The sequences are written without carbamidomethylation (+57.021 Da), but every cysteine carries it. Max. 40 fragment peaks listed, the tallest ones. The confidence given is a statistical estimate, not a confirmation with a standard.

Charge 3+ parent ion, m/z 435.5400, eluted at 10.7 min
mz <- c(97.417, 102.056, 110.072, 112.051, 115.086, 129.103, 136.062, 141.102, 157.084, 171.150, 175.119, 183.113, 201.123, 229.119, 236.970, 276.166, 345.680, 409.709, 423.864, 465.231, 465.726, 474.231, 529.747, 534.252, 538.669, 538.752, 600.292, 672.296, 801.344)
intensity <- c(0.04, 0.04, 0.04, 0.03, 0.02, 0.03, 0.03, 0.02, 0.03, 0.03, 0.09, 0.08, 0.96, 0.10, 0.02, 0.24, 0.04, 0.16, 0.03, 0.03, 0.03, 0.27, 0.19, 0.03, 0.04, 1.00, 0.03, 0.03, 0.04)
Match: DLEEQREETR
Estimated probability: 99%
Modifications: none | Elemental formula: C51H85N17O23 | Precursor error: -1.7 ppm | Share of listed intensity explained: 84% | Bonds covered: 7 of 9 | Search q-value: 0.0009 | From protein: Regulator of ribonuclease activity B (rraB, A0A6L9JM77) | Position in protein: 6-15 | Protein's organism: Photorhabdus laumondii | Order not fixed by the main ion series: D1-L2
Annotated peaks:
* 102.056 = imm(E)
* 175.119 = y1
* 201.123 = a2
* 229.119 = b2
* 276.166 = y2
* 345.680 = y5(2+)
* 409.709 = y6(2+)
* 474.231 = y7(2+)
* 529.747 = y8-H2O(2+)
* 534.252 = y4
* 538.752 = y8(2+)

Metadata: The sample was prepared from Photorhabdus laumondii. Enzyme: trypsin. Instrument: Q Exactive.